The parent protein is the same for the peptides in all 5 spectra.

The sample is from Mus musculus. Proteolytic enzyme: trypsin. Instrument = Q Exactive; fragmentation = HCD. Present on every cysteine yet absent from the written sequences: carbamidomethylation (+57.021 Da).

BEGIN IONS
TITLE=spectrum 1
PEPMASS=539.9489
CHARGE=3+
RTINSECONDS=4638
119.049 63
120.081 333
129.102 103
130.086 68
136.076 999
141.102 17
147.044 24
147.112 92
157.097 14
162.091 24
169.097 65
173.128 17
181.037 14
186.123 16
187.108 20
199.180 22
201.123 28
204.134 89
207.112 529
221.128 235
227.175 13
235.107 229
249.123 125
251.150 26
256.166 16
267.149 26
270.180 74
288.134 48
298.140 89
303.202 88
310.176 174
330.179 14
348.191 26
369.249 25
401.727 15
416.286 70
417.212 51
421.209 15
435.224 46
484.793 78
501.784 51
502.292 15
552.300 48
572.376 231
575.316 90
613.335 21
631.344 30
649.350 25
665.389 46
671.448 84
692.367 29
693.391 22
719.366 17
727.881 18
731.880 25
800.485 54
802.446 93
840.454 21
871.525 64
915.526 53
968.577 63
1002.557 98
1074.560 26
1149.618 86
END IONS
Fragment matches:
m/z 147.112: y1 +K
m/z 310.176: y2 +Y
m/z 552.300: y4 +LE
m/z 665.389: y5 +L
m/z 802.446: y6 +H
m/z 401.727: y6++
m/z 915.526: y7 +L
m/z 1002.557: y8 +S
m/z 501.784: y8++
m/z 1149.618: y9 +F
m/z 575.316: y9++
m/z 692.367: y11++ +SF
m/z 727.881: y12++ +A
m/z 235.107: b2 +YA
m/z 129.102: y1-H2O
m/z 130.086: y1-NH3
m/z 421.209: y3-H2O
m/z 719.366: y12-NH3++
m/z 207.112: a2
m/z 173.128: SL-CO internal
m/z 199.180: LL-CO internal
m/z 201.123: SL internal
m/z 227.175: LL internal
m/z 251.150: LH internal
m/z 330.179: FSL-H2O internal
m/z 348.191: FSL internal
m/z 120.081: imm. F
m/z 136.076: imm. Y
Peptide matches:
  YASFFSLHLLEYK	almost certain, 99%

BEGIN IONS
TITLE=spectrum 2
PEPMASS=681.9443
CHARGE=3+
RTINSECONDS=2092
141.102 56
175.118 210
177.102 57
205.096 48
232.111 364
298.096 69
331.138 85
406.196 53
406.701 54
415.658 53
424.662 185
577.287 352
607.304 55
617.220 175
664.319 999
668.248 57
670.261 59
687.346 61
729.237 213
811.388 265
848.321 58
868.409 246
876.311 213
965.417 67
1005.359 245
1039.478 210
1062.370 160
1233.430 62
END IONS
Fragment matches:
m/z 175.118: y1 +R
m/z 577.287: y3 +CK(+114.04)
m/z 664.319: y4 +S
m/z 811.388: y5 +F
m/z 406.196: y5++
m/z 868.409: y6 +G
m/z 1039.478: y8 +GN
m/z 729.237: b6
m/z 876.311: b7 +F
m/z 1005.359: b8 +E
m/z 1062.370: b9 +G
m/z 1233.430: b11 +NG
m/z 617.220: b11++
m/z 965.417: y7-NH3
m/z 232.111: a2
m/z 848.321: a7
m/z 177.102: GF-CO internal
m/z 205.096: GF internal
m/z 298.096: CH internal
m/z 406.701: y5++ M+1
Peptide matches:
  CVCHDGFEGNGFSCK(+114.04)R	almost certain, 99%

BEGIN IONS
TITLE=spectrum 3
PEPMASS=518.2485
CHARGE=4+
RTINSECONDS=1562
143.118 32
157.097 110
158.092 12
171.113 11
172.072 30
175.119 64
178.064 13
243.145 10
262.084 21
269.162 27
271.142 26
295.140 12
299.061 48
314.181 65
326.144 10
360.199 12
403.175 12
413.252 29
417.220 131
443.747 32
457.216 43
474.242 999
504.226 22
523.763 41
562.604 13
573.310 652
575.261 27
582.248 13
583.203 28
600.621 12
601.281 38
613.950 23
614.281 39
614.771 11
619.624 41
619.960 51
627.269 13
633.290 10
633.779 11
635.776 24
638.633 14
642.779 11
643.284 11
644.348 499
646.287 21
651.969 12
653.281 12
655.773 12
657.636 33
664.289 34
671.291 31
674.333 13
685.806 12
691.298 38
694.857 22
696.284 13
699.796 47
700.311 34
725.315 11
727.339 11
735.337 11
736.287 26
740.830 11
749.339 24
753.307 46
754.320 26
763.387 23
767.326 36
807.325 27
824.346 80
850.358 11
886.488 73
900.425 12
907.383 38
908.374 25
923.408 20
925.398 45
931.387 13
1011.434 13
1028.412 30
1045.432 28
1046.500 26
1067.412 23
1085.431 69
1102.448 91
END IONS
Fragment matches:
m/z 175.119: y1 +R
m/z 360.199: y3 +GQ
m/z 417.220: y4 +G
m/z 474.242: y5 +G
m/z 573.310: y6 +V
m/z 644.348: y7 +A
m/z 886.488: y8 +K(+114.04)
m/z 443.747: y8++
m/z 523.763: y9++ +C
m/z 694.857: y13++
m/z 763.387: y14++ +H
m/z 562.604: y15+++ +C
m/z 900.425: y17++ +GG
m/z 600.621: y17+++
m/z 638.633: y18+++ +N
m/z 657.636: y19+++ +G
m/z 157.097: b2 +VG
m/z 271.142: b3 +N
m/z 923.408: b10
m/z 749.339: b14++
m/z 158.092: y1-NH3
m/z 457.216: y5-NH3
m/z 504.226: b11-NH3++
m/z 740.830: b14-NH3++
m/z 243.145: a3
m/z 143.118: GL-CO internal
m/z 171.113: GL internal
m/z 172.072: GN internal
m/z 262.084: TC internal
m/z 314.181: K(+114.04)A internal
m/z 403.175: CK(+114.04) internal
m/z 413.252: K(+114.04)AV internal
m/z 575.261: ATCK(+114.04) internal
Peptide matches:
  VGNGGCHGLATCK(+114.04)AVGGGQR	almost certain, 99%

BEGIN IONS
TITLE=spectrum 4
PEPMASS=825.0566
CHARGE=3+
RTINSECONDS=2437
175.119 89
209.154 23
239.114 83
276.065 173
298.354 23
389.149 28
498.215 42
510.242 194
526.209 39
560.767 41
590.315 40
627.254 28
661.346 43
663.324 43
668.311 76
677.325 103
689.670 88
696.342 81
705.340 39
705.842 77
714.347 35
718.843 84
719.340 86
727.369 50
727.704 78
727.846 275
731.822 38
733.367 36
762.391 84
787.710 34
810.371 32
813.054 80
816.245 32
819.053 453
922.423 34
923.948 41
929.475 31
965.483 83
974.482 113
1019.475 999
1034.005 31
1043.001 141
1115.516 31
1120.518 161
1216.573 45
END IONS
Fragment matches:
m/z 175.119: y1 +R
m/z 590.315: y5
m/z 661.346: y6 +A
m/z 762.391: y7 +T
m/z 922.423: y8 +C
m/z 1019.475: y9 +P
m/z 510.242: y9++
m/z 1120.518: y10 +T
m/z 560.767: y10++
m/z 923.948: y15++
m/z 974.482: y16++ +T
m/z 1043.001: y17++ +H
m/z 733.367: y18+++ +I
m/z 276.065: b2 +CD
m/z 389.149: b3 +I
m/z 526.209: b4 +H
m/z 627.254: b5 +T
m/z 1115.516: b8 +K(+114.04)FV
m/z 1216.573: b9 +T
m/z 677.325: b10++ +H
m/z 727.846: b11++ +T
m/z 965.483: y16-H2O++
m/z 1034.005: y17-H2O++
m/z 668.311: b10-H2O++
m/z 718.843: b11-H2O++
m/z 719.340: b11-NH3++
m/z 498.215: a4
m/z 819.053: prec-H2O+++
m/z 239.114: HT internal
Peptide matches:
  CDIHTK(+114.04)FVTHTPCTACAAIR	almost certain, 99%

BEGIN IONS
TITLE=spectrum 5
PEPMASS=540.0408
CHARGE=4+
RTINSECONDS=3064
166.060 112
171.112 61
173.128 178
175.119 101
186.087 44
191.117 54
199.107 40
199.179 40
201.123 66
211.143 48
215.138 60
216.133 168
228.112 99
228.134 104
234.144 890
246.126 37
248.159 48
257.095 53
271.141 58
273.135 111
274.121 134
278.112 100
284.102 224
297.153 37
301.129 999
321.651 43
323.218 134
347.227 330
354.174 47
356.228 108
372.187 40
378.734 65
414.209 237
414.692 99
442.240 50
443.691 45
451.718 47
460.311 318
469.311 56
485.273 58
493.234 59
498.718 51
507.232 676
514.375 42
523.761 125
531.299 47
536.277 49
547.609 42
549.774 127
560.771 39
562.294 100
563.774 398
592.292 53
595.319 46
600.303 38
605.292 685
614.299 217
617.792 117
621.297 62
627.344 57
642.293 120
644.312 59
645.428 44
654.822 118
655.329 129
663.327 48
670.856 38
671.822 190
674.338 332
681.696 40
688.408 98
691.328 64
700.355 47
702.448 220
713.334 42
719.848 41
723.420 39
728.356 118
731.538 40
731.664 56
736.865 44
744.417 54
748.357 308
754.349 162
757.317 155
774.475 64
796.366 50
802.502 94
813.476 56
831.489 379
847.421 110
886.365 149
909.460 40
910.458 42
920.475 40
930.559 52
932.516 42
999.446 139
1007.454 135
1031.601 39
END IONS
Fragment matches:
m/z 234.144: y2 +SK
m/z 347.227: y3 +I
m/z 460.311: y4 +L
m/z 702.448: y5 +K(+114.04)
m/z 831.489: y6 +E
m/z 930.559: y7 +V
m/z 1031.601: y8 +T
m/z 301.129: b2 +YH
m/z 414.209: b3 +I
m/z 414.692: b6++ +YNH
m/z 507.232: b8++ +GQ
m/z 563.774: b9++ +L
m/z 614.299: b10++ +T
m/z 728.356: b12++ +VE
m/z 216.133: y2-H2O
m/z 813.476: y6-H2O
m/z 498.718: b8-NH3++
m/z 605.292: b10-H2O++
m/z 654.822: b11-H2O++
m/z 273.135: a2
m/z 173.128: TV-CO internal
m/z 186.087: GQ internal
m/z 201.123: TV internal
m/z 215.138: LT internal
m/z 278.112: YN internal
m/z 354.174: EK(+114.04)-H2O internal
m/z 356.228: K(+114.04)L internal
m/z 372.187: EK(+114.04) internal
m/z 469.311: K(+114.04)LI internal
m/z 485.273: EK(+114.04)L internal
m/z 655.329: b11-H2O++ M+1
Peptide matches:
  YHIYNHGQLTVEK(+114.04)LISK	almost certain, 99%

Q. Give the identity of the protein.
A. Stabilin-1 (Stab1, Q8R4Y4).